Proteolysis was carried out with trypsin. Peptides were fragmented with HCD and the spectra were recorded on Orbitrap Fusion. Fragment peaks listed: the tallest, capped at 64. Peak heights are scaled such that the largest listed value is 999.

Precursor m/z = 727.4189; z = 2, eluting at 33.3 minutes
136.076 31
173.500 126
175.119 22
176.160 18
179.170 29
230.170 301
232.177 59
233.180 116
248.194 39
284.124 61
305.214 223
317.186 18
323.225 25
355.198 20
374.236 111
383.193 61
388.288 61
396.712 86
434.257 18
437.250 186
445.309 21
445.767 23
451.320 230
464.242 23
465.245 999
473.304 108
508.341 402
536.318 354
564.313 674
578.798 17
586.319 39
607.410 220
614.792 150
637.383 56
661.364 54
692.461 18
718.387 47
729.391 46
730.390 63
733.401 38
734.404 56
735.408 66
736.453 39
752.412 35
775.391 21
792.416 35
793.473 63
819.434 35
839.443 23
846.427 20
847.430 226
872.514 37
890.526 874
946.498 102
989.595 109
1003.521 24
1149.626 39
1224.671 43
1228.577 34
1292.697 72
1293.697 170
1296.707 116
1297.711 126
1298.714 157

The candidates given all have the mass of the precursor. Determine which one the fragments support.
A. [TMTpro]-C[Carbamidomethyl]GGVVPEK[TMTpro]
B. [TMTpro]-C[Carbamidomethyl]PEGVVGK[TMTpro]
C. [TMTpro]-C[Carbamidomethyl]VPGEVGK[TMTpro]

Candidate C: [TMTpro]-C[Carbamidomethyl]VPGEVGK[TMTpro]. Tally of matched b and y ions: 4 for A, 8 for B and 15 for C.

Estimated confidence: almost certain, 99%
What each peak is: 451.320 [y_1], 508.341 [y_2], 607.410 [y_3], 736.453 [y_4], 793.473 [y_5], 890.526 [y_6], 445.767 [y_6++], 989.595 [y_7], 465.245 [b_1], 564.313 [b_2], 661.364 [b_3], 718.387 [b_4], 847.430 [b_5], 946.498 [b_6], 1003.521 [b_7], 872.514 [y_6-H2O], 437.250 [a_1], 536.318 [a_2], 819.434 [a_5], 284.124 [internal PGE], 383.193 [internal VPGE], 305.214 [intact tag]